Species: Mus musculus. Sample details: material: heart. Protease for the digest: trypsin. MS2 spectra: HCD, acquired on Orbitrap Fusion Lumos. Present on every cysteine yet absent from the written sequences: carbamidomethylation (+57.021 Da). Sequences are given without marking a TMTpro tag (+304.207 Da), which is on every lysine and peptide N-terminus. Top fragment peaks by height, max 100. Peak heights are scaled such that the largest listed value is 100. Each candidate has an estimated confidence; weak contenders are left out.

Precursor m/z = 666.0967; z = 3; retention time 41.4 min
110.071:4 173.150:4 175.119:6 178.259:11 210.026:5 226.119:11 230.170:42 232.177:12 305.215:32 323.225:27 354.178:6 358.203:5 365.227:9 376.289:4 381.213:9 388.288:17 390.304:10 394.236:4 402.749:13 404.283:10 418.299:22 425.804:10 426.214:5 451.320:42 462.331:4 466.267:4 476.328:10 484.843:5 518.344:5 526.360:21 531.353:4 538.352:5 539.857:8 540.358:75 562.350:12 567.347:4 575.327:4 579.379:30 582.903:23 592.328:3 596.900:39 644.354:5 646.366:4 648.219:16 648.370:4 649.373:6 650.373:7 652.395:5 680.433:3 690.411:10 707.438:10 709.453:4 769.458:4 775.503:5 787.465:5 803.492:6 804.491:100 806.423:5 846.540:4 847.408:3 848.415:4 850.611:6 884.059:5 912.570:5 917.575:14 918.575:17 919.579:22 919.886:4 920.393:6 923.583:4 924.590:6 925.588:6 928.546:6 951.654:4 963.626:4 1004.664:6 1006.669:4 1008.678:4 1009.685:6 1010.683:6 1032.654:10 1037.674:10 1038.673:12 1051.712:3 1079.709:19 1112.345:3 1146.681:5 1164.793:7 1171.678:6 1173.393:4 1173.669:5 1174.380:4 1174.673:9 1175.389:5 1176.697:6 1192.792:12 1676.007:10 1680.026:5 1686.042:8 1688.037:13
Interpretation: LKTQLPQQK
Estimated probability: 99%
Mods: only the fixed ones
Formula: C72[13C]21H161N17[15N]6O23
Precursor mass error: +1.0 ppm
Intensity explained: 48%
Bond coverage: 8 of 8
Protein: Tripartite motif-containing protein 72 (Trim72, Q1XH17)
Location: 129-137
Order not fixed by the main ion series: none
Ion assignments: y_4+ at 804.491; b_4++ at 540.358; y_1+ at 451.320; b_5++ at 596.900; whole tag at 305.215; y_2+ at 579.379; b_1+ at 418.299; b_4+ at 1079.709; y_5+ at 917.575; y_4++ at 402.749; b_5+ at 1192.792; y_2-NH3+ at 562.350; internal PQ at 226.119; b_3++ at 476.328; y_3-NH3+ at 690.411; y_3+ at 707.438; b_2++ at 425.804; a_1+ at 390.304; a_5+ at 1164.793; internal PQQ at 354.178; y_4-NH3+ at 787.465; y_7+ at 1146.681; internal KTQL at 775.503; y_4-NH3++ at 394.236; b_3+ at 951.654; b_4-H2O++ at 531.353; b_7++ at 709.453; a_4+ at 1051.712